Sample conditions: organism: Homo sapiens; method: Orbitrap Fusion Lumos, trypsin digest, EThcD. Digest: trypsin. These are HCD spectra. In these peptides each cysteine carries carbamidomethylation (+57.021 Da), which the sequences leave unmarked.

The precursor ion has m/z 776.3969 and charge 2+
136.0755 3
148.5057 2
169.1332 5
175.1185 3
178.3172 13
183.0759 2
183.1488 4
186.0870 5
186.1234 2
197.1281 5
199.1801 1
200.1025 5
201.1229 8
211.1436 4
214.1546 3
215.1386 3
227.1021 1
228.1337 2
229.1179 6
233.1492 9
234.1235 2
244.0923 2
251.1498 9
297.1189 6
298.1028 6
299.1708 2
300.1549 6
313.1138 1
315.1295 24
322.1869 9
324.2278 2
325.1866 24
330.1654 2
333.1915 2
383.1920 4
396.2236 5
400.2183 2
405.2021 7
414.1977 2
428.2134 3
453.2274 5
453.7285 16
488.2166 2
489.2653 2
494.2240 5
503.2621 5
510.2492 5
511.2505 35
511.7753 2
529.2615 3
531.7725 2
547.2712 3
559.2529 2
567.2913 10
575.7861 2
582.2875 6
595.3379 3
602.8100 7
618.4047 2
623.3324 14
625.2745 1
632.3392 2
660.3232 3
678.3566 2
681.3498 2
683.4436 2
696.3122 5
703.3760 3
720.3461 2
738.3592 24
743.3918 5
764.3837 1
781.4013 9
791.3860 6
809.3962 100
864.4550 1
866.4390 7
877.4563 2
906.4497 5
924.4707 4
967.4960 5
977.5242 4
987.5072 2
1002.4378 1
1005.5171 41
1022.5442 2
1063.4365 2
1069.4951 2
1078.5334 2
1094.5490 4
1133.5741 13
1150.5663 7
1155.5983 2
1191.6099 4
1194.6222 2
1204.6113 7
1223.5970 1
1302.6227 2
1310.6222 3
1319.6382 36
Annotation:
169.13,PV-CO internal
197.13,PV internal
200.10,QA internal
201.12,LD-CO internal
215.14,y2-H2O
228.13,VQ internal
229.12,LD internal
233.15,y2
251.15,b2
299.17,VQA internal
300.15,LDA internal
315.13,QAD internal
322.19,b3
325.19,PVQ internal
330.17,y3-H2O
383.19,DAPV internal
396.22,APVQ internal
405.20,b8++
414.20,VQAD internal
428.21,QADI internal
453.23,b4
453.73,b9++
503.26,b10++
510.25,b5
511.25,PVQAD internal
529.26,y5-H2O
547.27,y5
567.29,b11++
595.34,a6
602.81,b12++
623.33,b6
660.32,b13++
720.35,b7-H2O
738.36,b7
743.39,y7
781.40,a8
791.39,b8-H2O
809.40,b8
906.45,b9
977.52,a10
987.51,b10-H2O
1005.52,b10
1133.57,b11
1204.61,b12
1302.62,b13-NH3
1319.64,b13
Best hit: LHAMGLDAPVQADIT
Probability correct: 99%
Chemical formula: C67H110N18O22S | Error: +1.9 ppm | Explained intensity: 76% | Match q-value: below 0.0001